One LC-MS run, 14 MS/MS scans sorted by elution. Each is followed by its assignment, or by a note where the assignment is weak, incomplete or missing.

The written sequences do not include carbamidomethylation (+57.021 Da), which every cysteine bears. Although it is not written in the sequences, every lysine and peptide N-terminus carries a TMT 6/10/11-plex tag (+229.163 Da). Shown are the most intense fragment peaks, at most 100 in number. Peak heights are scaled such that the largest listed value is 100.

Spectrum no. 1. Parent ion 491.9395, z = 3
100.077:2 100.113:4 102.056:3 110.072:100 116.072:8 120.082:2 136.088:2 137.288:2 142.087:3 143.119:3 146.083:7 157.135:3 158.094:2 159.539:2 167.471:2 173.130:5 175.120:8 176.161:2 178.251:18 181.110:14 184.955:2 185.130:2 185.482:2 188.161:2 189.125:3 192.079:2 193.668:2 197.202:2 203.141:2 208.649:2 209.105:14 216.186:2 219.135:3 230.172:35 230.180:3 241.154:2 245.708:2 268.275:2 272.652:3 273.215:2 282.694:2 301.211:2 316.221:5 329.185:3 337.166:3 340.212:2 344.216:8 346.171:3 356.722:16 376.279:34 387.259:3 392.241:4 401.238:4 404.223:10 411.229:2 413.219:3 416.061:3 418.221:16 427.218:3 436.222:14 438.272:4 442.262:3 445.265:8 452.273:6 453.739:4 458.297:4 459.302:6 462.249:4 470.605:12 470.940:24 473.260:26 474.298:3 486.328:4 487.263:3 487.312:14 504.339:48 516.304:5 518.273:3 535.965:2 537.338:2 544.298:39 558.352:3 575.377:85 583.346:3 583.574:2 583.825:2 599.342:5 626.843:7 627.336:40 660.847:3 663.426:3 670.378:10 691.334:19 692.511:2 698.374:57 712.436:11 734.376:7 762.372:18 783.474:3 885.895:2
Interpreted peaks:
immonium E 102.06
immonium H 110.07
AH-CO internal 181.11
AH internal 209.11
cleaved tag 230.17
a1 316.22
HAQ internal 337.17
b1 344.22
y4++ 356.72
y1 376.28
y5++ 392.24
a2 445.27
precursor-CH4SO+++ 470.61
b2 473.26
y2-H2O 486.33
y2-NH3 487.31
y2 504.34
a3 516.30
b3 544.30
y3-NH3 558.35
y3 575.38
b4-CH4SO 627.34
b4 691.33
b5-CH4SO 698.37
y4 712.44
a5 734.38
b5 762.37
y5 783.47
Peptide call: NEAM[Oxidation]AHAQK
Match confidence: confident
Close rivals: none in contention
Backbone bonds with an ion: 8 of 8 | From protein: Dak phosphatase (Dhaf_3837, B8FS65) | Species: Desulfitobacterium hafniense | Neutral mass: 1472.797 Da

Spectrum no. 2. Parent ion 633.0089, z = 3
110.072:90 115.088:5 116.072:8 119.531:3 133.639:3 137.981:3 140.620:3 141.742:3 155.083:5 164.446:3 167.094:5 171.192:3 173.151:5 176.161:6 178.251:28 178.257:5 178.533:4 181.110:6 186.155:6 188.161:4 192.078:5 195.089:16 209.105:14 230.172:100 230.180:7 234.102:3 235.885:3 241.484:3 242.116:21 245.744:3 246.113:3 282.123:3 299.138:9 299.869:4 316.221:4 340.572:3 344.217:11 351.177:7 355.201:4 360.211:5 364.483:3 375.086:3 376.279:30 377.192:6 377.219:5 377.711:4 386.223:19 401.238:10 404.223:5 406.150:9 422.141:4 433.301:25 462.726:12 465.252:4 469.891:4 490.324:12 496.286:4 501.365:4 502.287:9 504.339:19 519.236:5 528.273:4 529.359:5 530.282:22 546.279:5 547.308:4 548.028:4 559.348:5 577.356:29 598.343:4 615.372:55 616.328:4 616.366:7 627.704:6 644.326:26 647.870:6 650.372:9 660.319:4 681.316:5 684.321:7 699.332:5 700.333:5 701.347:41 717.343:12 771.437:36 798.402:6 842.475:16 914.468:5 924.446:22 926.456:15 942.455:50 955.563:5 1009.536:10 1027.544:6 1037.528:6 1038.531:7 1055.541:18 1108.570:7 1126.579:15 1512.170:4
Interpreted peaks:
immonium H 110.07
HG-CO internal 167.09
AH-CO internal 181.11
HG internal 195.09
AH internal 209.11
cleaved tag 230.17
P[Oxidation]Q internal 242.12
HGS internal 282.12
GP[Oxidation]Q internal 299.14
a1 316.22
b1 344.22
P[Oxidation]QL internal 355.20
y1 376.28
y5-H2O++ 377.22
y5-NH3++ 377.71
y5++ 386.22
b2 401.24
y2 490.32
a3 502.29
b3 530.28
y3-H2O 559.35
y3 577.36
a4 616.33
y4-H2O 616.37
b4 644.33
b5-NH3 684.32
b5 701.35
y5 771.44
y6 842.48
b7-H2O 924.45
b7 942.46
y7 955.56
a8 1027.54
b8-H2O 1037.53
b8-H2O isotope 1038.53
b8 1055.54
b9-H2O 1108.57
b9 1126.58
Peptide call: NGENGP[Oxidation]QLAHGSNK
Match confidence: tentative
Close rivals: none in contention
Neutral mass: 1896.005 Da

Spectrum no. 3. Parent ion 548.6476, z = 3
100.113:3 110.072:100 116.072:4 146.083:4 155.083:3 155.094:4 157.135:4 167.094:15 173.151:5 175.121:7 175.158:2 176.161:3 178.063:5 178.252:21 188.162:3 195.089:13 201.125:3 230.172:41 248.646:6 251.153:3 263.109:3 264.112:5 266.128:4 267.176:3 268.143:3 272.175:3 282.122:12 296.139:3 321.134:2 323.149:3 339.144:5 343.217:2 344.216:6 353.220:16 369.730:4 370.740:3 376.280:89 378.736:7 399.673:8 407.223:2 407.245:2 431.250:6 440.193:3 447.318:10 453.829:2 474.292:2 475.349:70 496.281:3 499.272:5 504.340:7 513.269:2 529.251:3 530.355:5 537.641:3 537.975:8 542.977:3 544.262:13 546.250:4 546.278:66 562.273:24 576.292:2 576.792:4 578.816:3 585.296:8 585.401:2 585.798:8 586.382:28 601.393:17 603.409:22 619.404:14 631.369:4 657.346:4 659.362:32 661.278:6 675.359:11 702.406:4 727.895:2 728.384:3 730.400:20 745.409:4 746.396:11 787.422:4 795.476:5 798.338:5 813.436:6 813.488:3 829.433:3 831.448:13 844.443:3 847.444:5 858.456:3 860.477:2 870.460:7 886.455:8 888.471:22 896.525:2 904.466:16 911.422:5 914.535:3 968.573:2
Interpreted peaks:
immonium H 110.07
cleaved tag 230.17
H[Oxidation]Q internal 282.12
GH[Oxidation]Q internal 339.14
b1 344.22
y1 376.28
y4++ 378.74
y5++ 407.25
b2 431.25
TGH[Oxidation]Q internal 440.19
y2 475.35
b3-NH3 529.25
precursor-NH3+++ 542.98
b3 546.28
b9-H2O++ 576.29
b9++ 585.30
y3-H2O 585.40
b9++ isotope 585.80
y3-NH3 586.38
y3 603.41
a4 631.37
b4 659.36
a5 702.41
b5 730.40
b6-H2O 813.44
y5 813.49
b6 831.45
a7 860.48
b7-H2O 870.46
b7 888.47
y6-H2O 896.53
y6 914.54
Peptide call: NSDIATGH[Oxidation]QVK
Match confidence: leaning
Close rivals: none in contention
Neutral mass: 1642.921 Da

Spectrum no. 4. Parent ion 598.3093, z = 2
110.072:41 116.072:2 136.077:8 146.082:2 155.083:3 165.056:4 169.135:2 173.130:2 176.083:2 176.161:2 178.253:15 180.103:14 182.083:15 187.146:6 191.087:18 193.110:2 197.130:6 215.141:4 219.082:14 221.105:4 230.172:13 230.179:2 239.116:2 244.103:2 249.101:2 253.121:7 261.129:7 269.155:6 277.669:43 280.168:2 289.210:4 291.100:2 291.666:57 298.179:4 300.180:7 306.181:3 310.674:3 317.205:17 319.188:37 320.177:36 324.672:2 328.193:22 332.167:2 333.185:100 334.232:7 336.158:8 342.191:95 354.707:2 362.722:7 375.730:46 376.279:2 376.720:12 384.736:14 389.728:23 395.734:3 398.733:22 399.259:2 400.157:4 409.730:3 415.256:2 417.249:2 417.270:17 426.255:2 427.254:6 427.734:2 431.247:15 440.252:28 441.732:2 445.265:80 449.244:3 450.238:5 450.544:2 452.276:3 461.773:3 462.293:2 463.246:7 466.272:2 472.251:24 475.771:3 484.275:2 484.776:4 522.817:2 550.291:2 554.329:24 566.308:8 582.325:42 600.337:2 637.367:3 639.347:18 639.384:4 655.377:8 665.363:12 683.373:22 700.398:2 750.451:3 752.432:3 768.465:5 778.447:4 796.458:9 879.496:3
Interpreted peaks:
immonium H 110.07
immonium Y 136.08
y1 182.08
TL-CO internal 187.15
M[Oxidation]A-CO internal 191.09
TL-H2O internal 197.13
TL internal 215.14
M[Oxidation]A internal 219.08
HT-H2O internal 221.11
cleaved tag 230.17
HT internal 239.12
y2 253.12
LM[Oxidation] internal 261.13
a1 289.21
b1 317.21
LM[Oxidation]A internal 332.17
b4-H2O++ 333.19
y3-CH4SO 336.16
b4++ 342.19
b5-H2O++ 389.73
b5++ 398.73
y3 400.16
a2 417.27
b2-H2O 427.25
b2 445.27
y4-CH4SO 449.24
b6-H2O++ 463.25
b6++ 472.25
y5-CH4SO 550.29
a3 554.33
precursor-CH4SO++ 566.31
b3 582.33
a4 655.38
b4-H2O 665.36
b4 683.37
a5 768.47
b5-H2O 778.45
b5 796.46
b6-CH4SO 879.50
Peptide call: SQHTLM[Oxidation]AY
Match confidence: confident
Close rivals: none in contention
Backbone bonds with an ion: 7 of 7 | From protein: Tyrosine recombinase XerC (xerC, B8FRH1) | Species: Desulfitobacterium hafniense | Neutral mass: 1194.604 Da

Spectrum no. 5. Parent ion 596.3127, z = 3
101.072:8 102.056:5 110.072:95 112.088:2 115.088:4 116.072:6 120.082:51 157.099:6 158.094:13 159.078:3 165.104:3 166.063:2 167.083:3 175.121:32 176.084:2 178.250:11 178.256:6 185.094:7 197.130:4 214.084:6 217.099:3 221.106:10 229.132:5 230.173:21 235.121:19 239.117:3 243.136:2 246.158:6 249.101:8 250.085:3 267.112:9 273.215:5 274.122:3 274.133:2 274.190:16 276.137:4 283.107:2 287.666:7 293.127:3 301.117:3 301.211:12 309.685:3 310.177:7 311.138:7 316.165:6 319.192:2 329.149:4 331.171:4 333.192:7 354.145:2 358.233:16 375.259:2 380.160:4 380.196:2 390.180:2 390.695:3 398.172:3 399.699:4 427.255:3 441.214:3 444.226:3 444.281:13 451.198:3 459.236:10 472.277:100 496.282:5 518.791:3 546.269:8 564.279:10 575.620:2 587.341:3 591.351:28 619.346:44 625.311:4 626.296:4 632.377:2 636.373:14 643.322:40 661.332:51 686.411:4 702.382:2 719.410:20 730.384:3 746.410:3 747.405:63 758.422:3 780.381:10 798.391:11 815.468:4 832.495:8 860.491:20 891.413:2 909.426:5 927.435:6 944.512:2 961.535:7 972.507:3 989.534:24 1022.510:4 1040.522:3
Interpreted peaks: none made
Peptide call: unidentified
Neutral mass: 1785.916 Da

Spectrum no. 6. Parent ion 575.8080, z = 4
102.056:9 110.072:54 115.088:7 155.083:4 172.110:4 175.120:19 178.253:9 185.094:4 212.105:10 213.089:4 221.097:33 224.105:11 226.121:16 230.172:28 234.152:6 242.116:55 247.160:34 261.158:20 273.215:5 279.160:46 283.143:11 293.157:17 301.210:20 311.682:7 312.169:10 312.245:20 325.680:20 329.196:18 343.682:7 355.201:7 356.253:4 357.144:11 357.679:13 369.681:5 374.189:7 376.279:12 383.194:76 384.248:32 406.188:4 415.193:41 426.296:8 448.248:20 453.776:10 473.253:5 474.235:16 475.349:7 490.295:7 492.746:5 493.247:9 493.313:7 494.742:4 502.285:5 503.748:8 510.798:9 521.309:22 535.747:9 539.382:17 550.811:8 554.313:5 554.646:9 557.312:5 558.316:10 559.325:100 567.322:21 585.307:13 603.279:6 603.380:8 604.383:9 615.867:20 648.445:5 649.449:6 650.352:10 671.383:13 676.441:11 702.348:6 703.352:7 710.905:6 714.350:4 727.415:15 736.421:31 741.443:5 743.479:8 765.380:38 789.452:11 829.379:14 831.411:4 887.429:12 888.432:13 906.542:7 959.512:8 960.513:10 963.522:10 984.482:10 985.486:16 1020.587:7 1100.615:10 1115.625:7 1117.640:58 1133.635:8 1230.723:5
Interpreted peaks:
immonium E 102.06
immonium H 110.07
y1 175.12
cleaved tag 230.17
a1 273.22
b3++ 293.16
b1 301.21
y3-NH3 312.17
y3 329.20
P[Oxidation]QI internal 355.20
DP[Oxidation]Q internal 357.14
b4++ 357.68
b2-CH4SO 384.25
b5-H2O++ 406.19
b5++ 415.19
b2 448.25
y6++ 453.78
y7-NH3++ 502.29
y7++ 510.80
b3-CH4SO 521.31
b7++ 535.75
y8-NH3++ 550.81
a3 557.31
y8++ 559.33
b3 585.31
y9++ 615.87
b4-CH4SO 650.35
y10-NH3++ 671.38
b4 714.35
y11++ 736.42
y5 743.48
b5-CH4SO 765.38
PNYGK internal 789.45
b5 829.38
y6 906.54
y7 1020.59
y8-NH3 1100.62
y8 1117.64
y9 1230.72
Peptide call: AM[Oxidation]HEDP[Oxidation]QIPNYGKPGR
Match confidence: leaning
Close rivals: none in contention
Neutral mass: 2299.203 Da

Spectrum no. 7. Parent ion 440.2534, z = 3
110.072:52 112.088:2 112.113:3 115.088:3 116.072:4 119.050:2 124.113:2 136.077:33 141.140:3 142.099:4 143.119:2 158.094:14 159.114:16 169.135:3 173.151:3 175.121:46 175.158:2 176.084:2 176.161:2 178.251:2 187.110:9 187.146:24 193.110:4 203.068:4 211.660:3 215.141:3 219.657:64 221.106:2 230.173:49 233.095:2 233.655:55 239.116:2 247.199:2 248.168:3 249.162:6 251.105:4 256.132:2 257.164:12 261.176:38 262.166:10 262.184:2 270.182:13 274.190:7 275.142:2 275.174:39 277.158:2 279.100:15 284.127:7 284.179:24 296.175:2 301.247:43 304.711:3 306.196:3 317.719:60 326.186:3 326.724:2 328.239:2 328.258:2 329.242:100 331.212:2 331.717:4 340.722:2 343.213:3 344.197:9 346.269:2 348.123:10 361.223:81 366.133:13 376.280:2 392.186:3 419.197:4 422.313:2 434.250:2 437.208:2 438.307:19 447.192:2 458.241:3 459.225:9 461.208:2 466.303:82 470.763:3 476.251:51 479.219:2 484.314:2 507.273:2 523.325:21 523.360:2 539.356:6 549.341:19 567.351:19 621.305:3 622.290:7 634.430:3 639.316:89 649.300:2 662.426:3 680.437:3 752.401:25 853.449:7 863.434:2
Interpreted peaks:
immonium H 110.07
immonium R-NH3 112.09
immonium Y 136.08
y1-NH3 158.09
SV-CO internal 159.11
y1 175.12
SV internal 187.11
TL-CO internal 187.15
DS internal 203.07
TL internal 215.14
HT-H2O internal 221.11
cleaved tag 230.17
b2++ 233.66
HT internal 239.12
LY-CO internal 249.16
YD-CO internal 251.11
y2-NH3 257.16
y2 274.19
b3-H2O++ 275.17
LY internal 277.16
YD internal 279.10
b3++ 284.18
a1 301.25
b1 329.24
b4-H2O++ 331.72
b4++ 340.72
y3-H2O 343.21
y3-NH3 344.20
YDS-H2O internal 348.12
y3 361.22
YDS internal 366.13
LYD internal 392.19
precursor-H2O+++ 434.25
a2 438.31
y4-H2O 458.24
y4-NH3 459.23
b2 466.30
b6-H2O++ 470.76
y4 476.25
LYDS internal 479.22
a3 539.36
b3-H2O 549.34
b3 567.35
y5-H2O 621.31
y5-NH3 622.29
y5 639.32
b4-H2O 662.43
b4 680.44
y6 752.40
y7 853.45
Peptide call: VHTLYDSVR
Match confidence: confident
Close rivals: none in contention
Backbone bonds with an ion: 8 of 8 | From protein: Glutamyl-tRNA reductase (hemA, B8G2M3) | Species: Desulfitobacterium hafniense | Neutral mass: 1317.738 Da

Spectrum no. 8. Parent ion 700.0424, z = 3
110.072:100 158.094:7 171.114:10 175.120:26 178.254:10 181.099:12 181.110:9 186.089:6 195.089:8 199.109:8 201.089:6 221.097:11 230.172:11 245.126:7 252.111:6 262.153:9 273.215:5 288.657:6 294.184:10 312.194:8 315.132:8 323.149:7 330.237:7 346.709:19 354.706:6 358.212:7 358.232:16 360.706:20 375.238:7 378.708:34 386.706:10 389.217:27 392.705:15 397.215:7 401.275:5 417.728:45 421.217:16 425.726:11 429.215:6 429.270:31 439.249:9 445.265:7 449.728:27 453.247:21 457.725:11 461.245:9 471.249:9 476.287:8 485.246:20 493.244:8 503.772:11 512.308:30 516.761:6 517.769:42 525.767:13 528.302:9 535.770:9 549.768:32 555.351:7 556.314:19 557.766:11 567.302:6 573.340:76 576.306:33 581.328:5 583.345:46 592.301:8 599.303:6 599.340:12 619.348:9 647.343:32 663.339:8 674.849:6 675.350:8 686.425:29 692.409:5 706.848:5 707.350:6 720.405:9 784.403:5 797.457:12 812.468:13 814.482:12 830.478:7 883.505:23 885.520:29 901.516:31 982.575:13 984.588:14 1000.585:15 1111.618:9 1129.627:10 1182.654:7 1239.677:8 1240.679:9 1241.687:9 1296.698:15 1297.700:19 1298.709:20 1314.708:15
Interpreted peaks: none made
Peptide call: none found
Neutral mass: 2097.105 Da

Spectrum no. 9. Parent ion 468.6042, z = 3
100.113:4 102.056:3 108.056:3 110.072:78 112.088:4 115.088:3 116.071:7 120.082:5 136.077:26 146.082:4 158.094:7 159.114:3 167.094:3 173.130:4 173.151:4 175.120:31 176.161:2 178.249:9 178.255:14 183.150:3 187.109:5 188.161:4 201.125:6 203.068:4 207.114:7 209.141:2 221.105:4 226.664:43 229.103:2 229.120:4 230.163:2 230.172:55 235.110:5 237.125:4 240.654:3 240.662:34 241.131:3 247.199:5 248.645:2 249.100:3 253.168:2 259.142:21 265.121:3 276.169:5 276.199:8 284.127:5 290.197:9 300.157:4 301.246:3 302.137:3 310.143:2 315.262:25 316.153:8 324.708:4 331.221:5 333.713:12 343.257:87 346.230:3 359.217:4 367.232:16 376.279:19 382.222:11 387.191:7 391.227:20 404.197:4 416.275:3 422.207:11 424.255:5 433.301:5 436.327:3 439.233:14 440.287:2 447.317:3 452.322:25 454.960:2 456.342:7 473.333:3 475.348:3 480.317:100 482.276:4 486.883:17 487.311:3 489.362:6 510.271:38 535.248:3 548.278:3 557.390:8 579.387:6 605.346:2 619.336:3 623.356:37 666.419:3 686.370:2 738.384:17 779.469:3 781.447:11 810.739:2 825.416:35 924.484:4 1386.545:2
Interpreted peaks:
immonium H 110.07
immonium R-NH3 112.09
immonium Y 136.08
y1-NH3 158.09
VS-CO internal 159.11
y1 175.12
VS internal 187.11
DI-CO internal 201.13
SD internal 203.07
AY-CO internal 207.11
DI internal 229.12
cleaved tag 230.17
AY internal 235.11
YT-CO internal 237.13
b2++ 240.66
y2-NH3 259.14
YT internal 265.12
y2 276.17
VSD-H2O internal 284.13
b3++ 290.20
DIA internal 300.16
VSD internal 302.14
a1 315.26
SDI internal 316.15
b4-H2O++ 324.71
b4++ 333.71
b1 343.26
b5-H2O++ 382.22
SDIA internal 387.19
b5++ 391.23
y3-NH3 422.21
y3 439.23
a2 452.32
b2 480.32
y4 510.27
b3 579.39
y5-H2O 605.35
y5 623.36
b4 666.42
y6 738.38
b5 781.45
y7 825.42
y8 924.48
Peptide call: LHVSDIAYTR
Match confidence: confident
Close rivals: none in contention
Backbone bonds with an ion: 9 of 9 | From protein: 4-hydroxy-3-methylbut-2-enyl diphosphate reductase (ispH, B8G2Q3) | Species: Desulfitobacterium hafniense | Neutral mass: 1402.791 Da

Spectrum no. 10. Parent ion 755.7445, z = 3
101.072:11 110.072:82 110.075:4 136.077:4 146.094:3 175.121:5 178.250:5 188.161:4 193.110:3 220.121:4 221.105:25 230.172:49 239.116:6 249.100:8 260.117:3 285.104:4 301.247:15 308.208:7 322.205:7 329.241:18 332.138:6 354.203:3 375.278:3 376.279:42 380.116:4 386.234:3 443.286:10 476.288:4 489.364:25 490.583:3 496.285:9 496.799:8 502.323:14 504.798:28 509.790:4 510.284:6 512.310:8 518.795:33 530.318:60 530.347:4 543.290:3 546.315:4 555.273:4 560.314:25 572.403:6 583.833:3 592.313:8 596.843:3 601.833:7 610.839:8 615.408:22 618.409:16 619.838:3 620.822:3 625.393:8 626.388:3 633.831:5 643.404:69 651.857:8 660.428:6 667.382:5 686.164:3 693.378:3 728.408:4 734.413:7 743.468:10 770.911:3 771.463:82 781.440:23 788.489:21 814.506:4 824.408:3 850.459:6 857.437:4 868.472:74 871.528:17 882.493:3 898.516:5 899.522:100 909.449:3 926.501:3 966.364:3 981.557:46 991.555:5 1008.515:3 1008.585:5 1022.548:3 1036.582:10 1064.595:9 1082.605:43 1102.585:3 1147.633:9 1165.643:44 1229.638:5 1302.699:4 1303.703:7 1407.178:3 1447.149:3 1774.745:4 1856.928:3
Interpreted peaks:
immonium Q 101.07
immonium H 110.07
cleaved tag 230.17
HM[Oxidation] internal 285.10
a1 301.25
b1 329.24
y1 376.28
SM[Dioxidation]E internal 380.12
b2 443.29
y2 489.36
a3 502.32
b7-H2O++ 509.79
b7-NH3++ 510.28
b3-H2O 512.31
b7++ 518.80
b3 530.32
b8++ 592.31
a4 615.41
y3 618.41
b4-H2O 625.39
b9-H2O++ 633.83
b4 643.40
precursor-CH4SO+++ 734.41
a5 743.47
b5 771.46
y4 781.44
b12++ 824.41
y5-H2O 850.46
y5 868.47
a6 871.53
b6-NH3 882.49
b6 899.52
y6 981.56
a7 1008.59
b7 1036.58
y7-H2O 1064.60
y7 1082.61
y8-CH4SO 1165.64
y8 1229.64
y9-CH4SO 1302.70
Peptide call: VNSIQQHM[Oxidation]TLSM[Dioxidation]ELK
Match confidence: fairly confident
Close rivals: none in contention
Backbone bonds with an ion: 14 of 14 | From protein: Peptidoglycan-binding LysM (Dhaf_2273, B8FSU3) | Species: Desulfitobacterium hafniense | Neutral mass: 2264.212 Da

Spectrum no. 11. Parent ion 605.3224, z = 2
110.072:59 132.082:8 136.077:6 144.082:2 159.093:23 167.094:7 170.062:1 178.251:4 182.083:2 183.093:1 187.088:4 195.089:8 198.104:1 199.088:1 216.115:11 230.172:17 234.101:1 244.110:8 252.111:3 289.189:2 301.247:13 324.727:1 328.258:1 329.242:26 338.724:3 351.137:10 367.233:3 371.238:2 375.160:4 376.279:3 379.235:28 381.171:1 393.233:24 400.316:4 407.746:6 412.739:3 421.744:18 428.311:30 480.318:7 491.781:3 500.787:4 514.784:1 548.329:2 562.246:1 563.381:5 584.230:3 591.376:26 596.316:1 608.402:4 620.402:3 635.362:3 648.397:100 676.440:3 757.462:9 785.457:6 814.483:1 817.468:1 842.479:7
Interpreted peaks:
immonium H 110.07
immonium Y 136.08
immonium W 159.09
GH-CO internal 167.09
y1 182.08
GH internal 195.09
GW-CO internal 216.12
cleaved tag 230.17
GW internal 244.11
GHG internal 252.11
a1 301.25
b1 329.24
HGW internal 381.17
b5++ 393.23
a2 400.32
b6-H2O++ 412.74
b6++ 421.74
b2 428.31
b7++ 514.78
y4 562.25
a3 563.38
b3 591.38
precursor-H2O++ 596.32
a4 620.40
b4 648.40
a5 757.46
b5 785.46
a6 814.48
b6 842.48
Peptide call: VVYGHGWY
Match confidence: confident
Close rivals: none in contention
Backbone bonds with an ion: 7 of 7 | From protein: Methionine--tRNA ligase (metG, B8FY31) | Species: Desulfitobacterium hafniense | Neutral mass: 1208.630 Da

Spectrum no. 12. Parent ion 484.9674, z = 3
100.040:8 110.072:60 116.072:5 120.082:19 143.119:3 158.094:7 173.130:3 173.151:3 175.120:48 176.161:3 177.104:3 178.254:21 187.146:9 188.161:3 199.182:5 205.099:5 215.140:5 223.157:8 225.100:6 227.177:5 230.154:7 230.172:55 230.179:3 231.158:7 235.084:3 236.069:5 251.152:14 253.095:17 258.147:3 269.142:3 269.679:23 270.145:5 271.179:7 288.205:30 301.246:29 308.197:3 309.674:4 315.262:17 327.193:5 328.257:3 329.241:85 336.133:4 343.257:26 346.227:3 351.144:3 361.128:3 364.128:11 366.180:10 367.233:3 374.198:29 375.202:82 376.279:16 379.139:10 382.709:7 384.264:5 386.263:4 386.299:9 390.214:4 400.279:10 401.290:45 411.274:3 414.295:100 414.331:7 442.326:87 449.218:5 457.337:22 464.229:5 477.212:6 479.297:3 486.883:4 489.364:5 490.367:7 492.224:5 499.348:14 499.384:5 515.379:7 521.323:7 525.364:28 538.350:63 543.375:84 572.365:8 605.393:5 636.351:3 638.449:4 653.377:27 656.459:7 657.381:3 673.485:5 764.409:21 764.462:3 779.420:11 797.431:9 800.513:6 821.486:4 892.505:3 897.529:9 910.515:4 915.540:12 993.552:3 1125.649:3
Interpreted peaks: none made
Peptide call: no reliable match
Neutral mass: 1451.880 Da

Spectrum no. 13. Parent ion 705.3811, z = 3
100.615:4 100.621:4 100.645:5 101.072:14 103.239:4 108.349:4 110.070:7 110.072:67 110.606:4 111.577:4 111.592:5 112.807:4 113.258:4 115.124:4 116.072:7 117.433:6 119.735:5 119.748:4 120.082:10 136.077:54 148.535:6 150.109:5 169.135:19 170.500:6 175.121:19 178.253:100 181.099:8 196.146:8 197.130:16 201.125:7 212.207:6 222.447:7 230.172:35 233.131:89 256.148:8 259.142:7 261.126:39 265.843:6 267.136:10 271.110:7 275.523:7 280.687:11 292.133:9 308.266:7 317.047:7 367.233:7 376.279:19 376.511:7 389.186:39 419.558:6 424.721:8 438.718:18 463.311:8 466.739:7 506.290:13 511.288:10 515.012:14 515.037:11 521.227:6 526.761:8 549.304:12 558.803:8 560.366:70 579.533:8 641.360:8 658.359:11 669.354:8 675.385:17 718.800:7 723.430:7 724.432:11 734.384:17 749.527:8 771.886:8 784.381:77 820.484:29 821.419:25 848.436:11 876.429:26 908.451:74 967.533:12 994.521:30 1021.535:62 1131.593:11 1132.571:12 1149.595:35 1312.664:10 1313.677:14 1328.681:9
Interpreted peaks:
immonium H 110.07
immonium Y 136.08
cleaved tag 230.17
y3++ 280.69
y1 376.28
y2 463.31
b2 506.29
y3 560.37
a3 641.36
b3 669.35
y4 723.43
b4 784.38
y5 820.48
b6 994.52
Peptide call: M[Dioxidation]LYDPLYHPYPSK
Match confidence: fairly confident
Close rivals: none in contention
Backbone bonds with an ion: 9 of 12 | From protein: Gamma-glutamyltransferase (Dhaf_3867, B8FS95) | Species: Desulfitobacterium hafniense | Neutral mass: 2113.121 Da

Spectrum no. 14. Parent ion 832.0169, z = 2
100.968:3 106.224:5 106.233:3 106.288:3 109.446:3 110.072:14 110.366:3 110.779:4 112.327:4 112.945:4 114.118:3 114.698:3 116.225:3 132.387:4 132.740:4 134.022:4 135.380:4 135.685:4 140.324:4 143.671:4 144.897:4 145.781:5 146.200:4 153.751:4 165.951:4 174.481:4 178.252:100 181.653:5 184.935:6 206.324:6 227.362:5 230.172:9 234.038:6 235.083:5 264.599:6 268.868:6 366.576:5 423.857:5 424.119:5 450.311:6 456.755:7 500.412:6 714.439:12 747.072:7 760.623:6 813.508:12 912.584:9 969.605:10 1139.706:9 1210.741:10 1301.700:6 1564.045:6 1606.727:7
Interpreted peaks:
immonium H 110.07
cleaved tag 230.17
b6 714.44
b7 813.51
b8 912.58
b9 969.61
b11 1139.71
b12 1210.74
Peptide call: VVGGATVVGLGAHLIA
Match confidence: leaning
Close rivals: none in contention
Neutral mass: 1662.019 Da

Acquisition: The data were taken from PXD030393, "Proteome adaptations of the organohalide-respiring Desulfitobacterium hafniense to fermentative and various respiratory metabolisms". Species of origin: Desulfitobacterium hafniense DCB-2. Conditions of this sample: strain: DCB-2; material: cells; extract: OFF-Gel peptide fraction; fraction: 09. The proteins were cleaved with trypsin. Fragmentation: HCD; instrument: Orbitrap Fusion Lumos.